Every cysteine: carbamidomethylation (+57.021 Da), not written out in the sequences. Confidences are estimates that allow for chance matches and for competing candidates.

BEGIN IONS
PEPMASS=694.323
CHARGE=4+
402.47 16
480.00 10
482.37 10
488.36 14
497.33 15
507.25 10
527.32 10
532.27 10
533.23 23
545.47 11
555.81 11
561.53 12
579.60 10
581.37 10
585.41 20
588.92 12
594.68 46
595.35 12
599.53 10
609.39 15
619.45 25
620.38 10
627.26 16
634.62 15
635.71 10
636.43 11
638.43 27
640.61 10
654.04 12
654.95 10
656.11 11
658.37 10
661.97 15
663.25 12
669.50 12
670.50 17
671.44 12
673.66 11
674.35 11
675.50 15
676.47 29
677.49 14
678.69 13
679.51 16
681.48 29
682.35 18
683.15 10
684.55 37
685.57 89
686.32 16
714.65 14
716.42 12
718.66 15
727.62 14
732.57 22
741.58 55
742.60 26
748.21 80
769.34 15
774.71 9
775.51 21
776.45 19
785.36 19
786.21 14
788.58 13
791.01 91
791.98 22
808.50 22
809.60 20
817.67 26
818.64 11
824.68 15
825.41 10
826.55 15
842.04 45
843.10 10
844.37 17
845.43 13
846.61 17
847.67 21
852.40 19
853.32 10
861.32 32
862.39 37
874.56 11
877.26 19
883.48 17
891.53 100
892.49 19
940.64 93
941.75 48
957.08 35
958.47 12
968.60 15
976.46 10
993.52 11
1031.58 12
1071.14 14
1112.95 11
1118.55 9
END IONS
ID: TDHIGNFPEKWQDNVMNNTMVQR (confident)
Mods: none
Calculated mass: 2773.2701 Da
Matched intensity: 20%
Cleavages seen: 8 of 22
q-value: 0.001
Measured neutral mass: 2773.263 Da
Peak labels: y4 at 533.23, y6 at 748.21, y7 at 862.39, y8 at 993.52, b7 at 785.36, b11^2 at 663.25, b14^2 at 842.04, b15^2 at 891.53, b15^3 at 594.68, b16^2 at 957.08, b18^2 at 1071.14

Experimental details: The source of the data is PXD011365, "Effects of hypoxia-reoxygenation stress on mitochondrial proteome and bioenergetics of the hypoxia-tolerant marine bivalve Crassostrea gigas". Sample species: Magallana gigas. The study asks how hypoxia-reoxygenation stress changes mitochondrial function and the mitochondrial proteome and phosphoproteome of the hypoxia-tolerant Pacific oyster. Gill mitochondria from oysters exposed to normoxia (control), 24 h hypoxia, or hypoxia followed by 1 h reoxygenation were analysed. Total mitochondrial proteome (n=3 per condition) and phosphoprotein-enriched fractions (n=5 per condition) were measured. Conditions of this sample: material: gill mitochondria; extract: phosphoprotein-enriched mitochondrial proteins. Digestion: trypsin. Fragment tolerance: 0.5 m/z.